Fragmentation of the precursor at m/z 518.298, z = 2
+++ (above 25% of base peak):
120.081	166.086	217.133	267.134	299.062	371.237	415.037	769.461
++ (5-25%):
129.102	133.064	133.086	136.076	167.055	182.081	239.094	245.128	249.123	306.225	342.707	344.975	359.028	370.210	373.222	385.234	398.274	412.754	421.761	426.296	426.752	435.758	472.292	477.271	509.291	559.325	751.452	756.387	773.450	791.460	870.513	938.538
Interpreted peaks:
- y1, 166.09
- y2, 267.13
- y4, 477.27
- y7, 791.46
- y8, 938.54
- b2, 245.13
- b3, 373.22
- b4, 472.29
- b5, 559.33
- b7, 769.46
- b7^2, 385.23
- b8, 870.51
- b8^2, 435.76
- y2-18, 249.12
- y7-18, 773.45
- b7-18, 751.45
- b8-18^2, 426.75
- a2, 217.13
- precursor-18^2, 509.29
- imm F, 120.08
Best hit: PFKVSPLTF (99%)
Elemental formula: C52H78N10O12
Theoretical neutral mass: 1034.5801 Da
Share of listed intensity explained: 54%
Bonds covered: 7 of 8
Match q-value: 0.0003
Organism: Homo sapiens
Observed mass: 1034.581 Da
Order not shown by the fragments: P6-L7

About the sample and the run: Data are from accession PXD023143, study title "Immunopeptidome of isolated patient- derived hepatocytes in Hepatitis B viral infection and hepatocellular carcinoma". Sample organism: Homo sapiens. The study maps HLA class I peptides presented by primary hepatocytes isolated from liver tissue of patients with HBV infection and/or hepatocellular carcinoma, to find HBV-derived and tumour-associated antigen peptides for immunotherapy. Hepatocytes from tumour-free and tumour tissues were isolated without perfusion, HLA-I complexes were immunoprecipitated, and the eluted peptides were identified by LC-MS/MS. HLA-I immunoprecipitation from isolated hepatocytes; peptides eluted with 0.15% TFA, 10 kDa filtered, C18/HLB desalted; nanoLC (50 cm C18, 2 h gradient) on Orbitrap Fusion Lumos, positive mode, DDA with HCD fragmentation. Sample details: extract: HLA-I bound peptides (immunoprecipitation). Peptides analyzed as is, no protease digest. Mass spectrometer Orbitrap Fusion Lumos, fragmentation HCD.